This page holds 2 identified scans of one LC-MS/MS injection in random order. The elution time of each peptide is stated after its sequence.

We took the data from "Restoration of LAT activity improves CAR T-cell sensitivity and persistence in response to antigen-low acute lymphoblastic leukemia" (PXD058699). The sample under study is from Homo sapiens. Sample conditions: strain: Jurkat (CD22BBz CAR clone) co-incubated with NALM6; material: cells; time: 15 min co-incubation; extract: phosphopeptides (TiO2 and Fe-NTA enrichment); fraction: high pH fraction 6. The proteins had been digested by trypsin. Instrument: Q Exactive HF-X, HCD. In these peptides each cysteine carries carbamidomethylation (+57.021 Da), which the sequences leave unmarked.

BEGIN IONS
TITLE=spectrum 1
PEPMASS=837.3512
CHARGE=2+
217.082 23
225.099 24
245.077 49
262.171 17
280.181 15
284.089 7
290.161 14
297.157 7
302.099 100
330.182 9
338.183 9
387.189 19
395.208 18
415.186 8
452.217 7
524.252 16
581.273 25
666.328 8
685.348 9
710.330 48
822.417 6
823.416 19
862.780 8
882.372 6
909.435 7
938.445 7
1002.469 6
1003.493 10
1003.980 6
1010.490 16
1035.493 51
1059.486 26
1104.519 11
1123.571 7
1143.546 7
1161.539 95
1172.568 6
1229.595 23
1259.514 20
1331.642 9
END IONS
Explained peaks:
b3	302.099
y10-H3PO4	1161.539
y8	1035.493
b2	245.077
y5	710.330
y10-H3PO4++	581.273
a2	217.082
y10	1259.514
y6	823.416
a4	387.189
y3	395.208
y2-H2O	262.171
y4	524.252
y2	280.181
y9-H3PO4	1104.519
y12-H3PO4	1331.642
y12-H3PO4++	666.328
b4	415.186
y7	938.445
b3-H2O	284.089
Best hit: DEGIGS[+79.9663]PDIWEDEK[+4.0251], 0.99
tR = 86.9 min

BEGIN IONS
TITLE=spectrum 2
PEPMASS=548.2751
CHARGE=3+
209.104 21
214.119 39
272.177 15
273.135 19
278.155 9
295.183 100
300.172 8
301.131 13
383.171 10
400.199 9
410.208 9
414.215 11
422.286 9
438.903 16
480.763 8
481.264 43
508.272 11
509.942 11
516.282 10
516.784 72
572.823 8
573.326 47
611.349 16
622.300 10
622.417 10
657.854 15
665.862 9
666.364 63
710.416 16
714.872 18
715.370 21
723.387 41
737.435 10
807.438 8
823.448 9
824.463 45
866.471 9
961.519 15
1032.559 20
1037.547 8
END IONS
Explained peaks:
y2	295.183
y9-H3PO4++	516.784
y11-H3PO4++	666.364
y10-H3PO4++	573.326
y7-H3PO4	824.463
y8-H3PO4++	481.264
y12-H3PO4++	723.387
b2	214.119
int(AH)	209.104
y9-H3PO4	1032.559
int(NW-CO)	273.135
y5-H3PO4	611.349
y6-H3PO4	710.416
y8-H3PO4	961.519
int(WL-CO)	272.177
int(NW)	301.131
int(NWL)	414.215
b3-NH3	383.171
y3	410.208
y2-NH3	278.155
b3	400.199
int(WL)	300.172
Best hit: VNWLAHNVS[+79.9663]K[+4.0251]DNR[+6.0201], 0.99
tR = 39.0 min